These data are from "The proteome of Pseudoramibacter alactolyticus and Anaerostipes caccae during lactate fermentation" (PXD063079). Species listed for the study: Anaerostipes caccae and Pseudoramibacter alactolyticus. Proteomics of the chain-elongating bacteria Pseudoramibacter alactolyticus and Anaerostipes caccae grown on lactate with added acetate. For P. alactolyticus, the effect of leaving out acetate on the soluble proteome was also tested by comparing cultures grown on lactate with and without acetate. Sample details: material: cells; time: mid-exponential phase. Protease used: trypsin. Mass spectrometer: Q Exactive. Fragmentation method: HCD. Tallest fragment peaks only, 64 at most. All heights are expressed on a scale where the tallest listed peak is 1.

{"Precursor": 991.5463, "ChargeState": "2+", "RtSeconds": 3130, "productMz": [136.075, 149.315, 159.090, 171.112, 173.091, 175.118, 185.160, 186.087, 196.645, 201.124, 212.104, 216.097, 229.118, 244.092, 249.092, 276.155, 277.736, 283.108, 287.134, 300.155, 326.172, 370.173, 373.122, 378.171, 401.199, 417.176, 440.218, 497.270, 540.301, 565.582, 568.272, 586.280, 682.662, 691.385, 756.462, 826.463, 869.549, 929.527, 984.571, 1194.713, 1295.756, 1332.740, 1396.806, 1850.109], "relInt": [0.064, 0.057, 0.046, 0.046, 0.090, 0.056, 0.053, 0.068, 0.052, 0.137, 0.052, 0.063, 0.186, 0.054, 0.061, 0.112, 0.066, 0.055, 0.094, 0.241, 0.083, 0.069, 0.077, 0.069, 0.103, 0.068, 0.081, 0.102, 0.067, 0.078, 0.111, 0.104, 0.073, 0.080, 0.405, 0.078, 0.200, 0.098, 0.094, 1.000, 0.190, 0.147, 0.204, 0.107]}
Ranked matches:
1. DLATGQTTPLDLPVSNVLK [almost certain]
Modified residues: none
Molecular formula: C87H148N22O30
Precursor error: +2.5 ppm
Share of listed intensity explained: 65%
Bonds covered: 9 of 18
Neutral mass: 1981.078 Da
Residues the ladder does not order: D1-L2, G5-Q6, P9-L10, P13-K19
Peak annotations: {"173.091": "AT internal", "186.087": "GQ internal", "201.124": "a2", "229.118": "b2", "287.134": "TGQ internal", "300.155": "b3", "326.172": "PLD internal", "401.199": "b4", "440.218": "b5-H2O", "497.270": "PVSNV internal", "568.272": "b6-H2O", "586.280": "b6", "756.462": "y7", "869.549": "y8", "984.571": "y9", "1194.713": "y11", "1295.756": "y12", "1396.806": "y13"}